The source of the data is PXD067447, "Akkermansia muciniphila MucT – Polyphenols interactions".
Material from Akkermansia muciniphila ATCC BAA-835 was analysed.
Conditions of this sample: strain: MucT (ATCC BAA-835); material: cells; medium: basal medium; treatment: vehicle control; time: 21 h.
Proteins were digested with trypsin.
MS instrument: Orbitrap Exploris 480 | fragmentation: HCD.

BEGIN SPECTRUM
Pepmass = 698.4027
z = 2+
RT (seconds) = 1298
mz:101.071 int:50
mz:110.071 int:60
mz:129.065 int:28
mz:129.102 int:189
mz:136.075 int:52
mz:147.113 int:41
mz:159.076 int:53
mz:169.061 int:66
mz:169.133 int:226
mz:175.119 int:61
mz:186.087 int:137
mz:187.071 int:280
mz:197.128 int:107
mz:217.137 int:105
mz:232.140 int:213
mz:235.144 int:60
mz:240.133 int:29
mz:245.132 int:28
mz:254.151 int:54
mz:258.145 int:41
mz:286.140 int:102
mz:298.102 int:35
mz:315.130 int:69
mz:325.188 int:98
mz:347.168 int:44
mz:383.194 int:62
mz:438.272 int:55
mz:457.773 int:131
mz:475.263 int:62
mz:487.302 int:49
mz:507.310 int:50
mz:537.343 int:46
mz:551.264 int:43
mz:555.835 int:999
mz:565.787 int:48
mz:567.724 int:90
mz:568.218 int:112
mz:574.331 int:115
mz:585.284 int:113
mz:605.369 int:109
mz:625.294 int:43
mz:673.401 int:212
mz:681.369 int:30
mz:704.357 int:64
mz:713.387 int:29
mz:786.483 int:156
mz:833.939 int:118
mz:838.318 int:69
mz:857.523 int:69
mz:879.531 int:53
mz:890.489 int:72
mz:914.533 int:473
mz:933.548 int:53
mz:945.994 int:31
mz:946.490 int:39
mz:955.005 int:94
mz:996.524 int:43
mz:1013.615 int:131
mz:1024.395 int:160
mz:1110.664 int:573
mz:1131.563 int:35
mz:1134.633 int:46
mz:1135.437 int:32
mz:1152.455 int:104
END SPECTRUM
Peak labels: 175.12 is y(1) +R, 232.14 is y(2) +G, 347.17 is y(3) +D, 475.26 is y(4) +K, 574.33 is y(5) +V, 673.40 is y(6) +V, 786.48 is y(7) +I, 857.52 is y(8) +A, 914.53 is y(9) +G, 457.77 is y(9)^2, 1013.62 is y(10) +V, 507.31 is y(10)^2, 1110.66 is y(11) +P, 555.84 is y(11)^2, 605.37 is y(12)^2 +V, 187.07 is b(2) +GE, 286.14 is b(3) +V, 383.19 is b(4) +P, 169.06 is b(2)-H2O, 159.08 is a(2), 258.15 is a(3), 101.07 is internal-GA-CO, 129.07 is internal-GA, 169.13 is internal-VP-CO, 197.13 is internal-VP, 254.15 is internal-PVG, 325.19 is internal-PVGA, 438.27 is internal-PVGAI, 537.34 is internal-PVGAIV
Likeliest peptide: GEVPVGAIVVKDGR (confident, 99%)
Elemental formula: C61H106N18O19
Theoretical neutral mass: 1394.7882 Da
Cleavages seen: 12 of 13
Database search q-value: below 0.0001
Protein: tRNA-specific adenosine deaminase (tadA, B2UR34)
Species: Akkermansia muciniphila
Precursor neutral mass: 1394.791 Da